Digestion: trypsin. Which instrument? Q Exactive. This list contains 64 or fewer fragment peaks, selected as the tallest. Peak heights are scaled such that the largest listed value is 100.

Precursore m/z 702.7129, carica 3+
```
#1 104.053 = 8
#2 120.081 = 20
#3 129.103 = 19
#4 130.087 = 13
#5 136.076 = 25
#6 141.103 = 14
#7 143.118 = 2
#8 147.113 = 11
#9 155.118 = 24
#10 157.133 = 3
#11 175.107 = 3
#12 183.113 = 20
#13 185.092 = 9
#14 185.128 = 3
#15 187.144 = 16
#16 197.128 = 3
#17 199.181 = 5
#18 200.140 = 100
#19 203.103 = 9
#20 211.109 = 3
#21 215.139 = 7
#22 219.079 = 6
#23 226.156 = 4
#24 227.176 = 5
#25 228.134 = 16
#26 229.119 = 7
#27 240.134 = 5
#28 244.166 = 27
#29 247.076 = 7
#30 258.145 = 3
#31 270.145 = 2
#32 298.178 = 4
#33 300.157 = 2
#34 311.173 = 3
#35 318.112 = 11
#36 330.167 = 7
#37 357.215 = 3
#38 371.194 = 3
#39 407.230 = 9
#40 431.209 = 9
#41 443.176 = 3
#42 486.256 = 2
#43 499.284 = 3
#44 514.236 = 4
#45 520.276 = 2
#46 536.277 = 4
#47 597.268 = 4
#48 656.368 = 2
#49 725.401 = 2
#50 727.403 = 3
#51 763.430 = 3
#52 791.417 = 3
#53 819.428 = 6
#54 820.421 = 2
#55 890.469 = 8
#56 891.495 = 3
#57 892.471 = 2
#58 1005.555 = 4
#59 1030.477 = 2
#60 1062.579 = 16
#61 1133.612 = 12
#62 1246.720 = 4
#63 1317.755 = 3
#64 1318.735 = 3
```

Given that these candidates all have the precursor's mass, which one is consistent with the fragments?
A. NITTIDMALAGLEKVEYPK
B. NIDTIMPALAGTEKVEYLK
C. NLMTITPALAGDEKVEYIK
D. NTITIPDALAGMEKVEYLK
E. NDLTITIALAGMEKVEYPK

Option A. Matched b and y ion counts: 12 for A, 2 for B, 2 for C, 2 for D and 6 for E.

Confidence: 99%
Labelled peaks:
immonium M 104.053
y1-H2O 129.103
y1-NH3 130.087
immonium Y 136.076
y1 147.113
int AL-CO 157.133
int TT-CO 175.107
int TT-H2O 185.092
int AL 185.128
int IT-CO 187.144
int IT-H2O 197.128
a2 200.140
int TT 203.103
b2-NH3 211.109
int IT 215.139
int DM-CO 219.079
y2-H2O 226.156
b2 228.134
int ID 229.119
int EK-H2O 240.134
y2 244.166
int DM 247.076
int EK 258.145
int GLE 300.157
b3-H2O 311.173
int DMA 318.112
int TID 330.167
int EKV 357.215
int AGLE 371.194
y3 407.230
int EKVE 486.256
int KVEY 520.276
y4 536.277
b14-H2O^2+ 727.403
y6 763.430
y7 892.471
y8 1005.555
y9 1062.579
y10 1133.612
y11 1246.720
y12 1317.755